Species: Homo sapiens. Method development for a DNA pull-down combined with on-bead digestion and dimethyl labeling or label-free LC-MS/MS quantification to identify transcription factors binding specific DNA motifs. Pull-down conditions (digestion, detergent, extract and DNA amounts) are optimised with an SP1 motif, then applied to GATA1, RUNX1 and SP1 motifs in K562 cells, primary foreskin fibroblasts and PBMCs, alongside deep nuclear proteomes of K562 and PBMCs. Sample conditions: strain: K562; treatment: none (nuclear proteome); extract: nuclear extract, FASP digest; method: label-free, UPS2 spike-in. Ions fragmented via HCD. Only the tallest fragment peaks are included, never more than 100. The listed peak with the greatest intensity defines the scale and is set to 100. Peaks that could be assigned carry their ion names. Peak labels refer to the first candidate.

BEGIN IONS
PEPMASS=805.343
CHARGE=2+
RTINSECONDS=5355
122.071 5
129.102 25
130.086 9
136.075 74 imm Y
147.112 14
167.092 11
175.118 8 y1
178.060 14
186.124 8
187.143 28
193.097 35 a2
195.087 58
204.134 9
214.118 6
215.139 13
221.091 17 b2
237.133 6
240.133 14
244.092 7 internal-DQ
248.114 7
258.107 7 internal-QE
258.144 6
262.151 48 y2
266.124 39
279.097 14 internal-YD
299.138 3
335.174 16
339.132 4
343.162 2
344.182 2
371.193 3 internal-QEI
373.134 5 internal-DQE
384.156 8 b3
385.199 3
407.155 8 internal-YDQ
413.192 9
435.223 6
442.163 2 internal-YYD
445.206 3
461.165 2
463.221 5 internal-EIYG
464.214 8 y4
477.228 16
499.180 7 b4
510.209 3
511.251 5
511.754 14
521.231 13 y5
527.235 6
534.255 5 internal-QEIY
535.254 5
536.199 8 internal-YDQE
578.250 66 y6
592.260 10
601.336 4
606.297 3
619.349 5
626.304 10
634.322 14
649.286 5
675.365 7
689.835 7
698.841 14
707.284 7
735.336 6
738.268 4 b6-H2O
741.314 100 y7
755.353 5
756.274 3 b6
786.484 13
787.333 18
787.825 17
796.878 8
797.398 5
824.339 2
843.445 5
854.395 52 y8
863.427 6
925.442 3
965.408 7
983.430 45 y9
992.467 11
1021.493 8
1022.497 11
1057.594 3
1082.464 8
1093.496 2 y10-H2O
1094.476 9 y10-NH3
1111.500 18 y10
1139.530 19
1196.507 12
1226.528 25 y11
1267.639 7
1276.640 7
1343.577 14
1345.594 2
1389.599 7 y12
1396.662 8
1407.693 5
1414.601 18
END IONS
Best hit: GYYDQEIYGGSDSR (confidence 99%)
Intensity explained: 47%; Backbone bonds with an ion: 11 of 13; Neutral mass: 1608.671 Da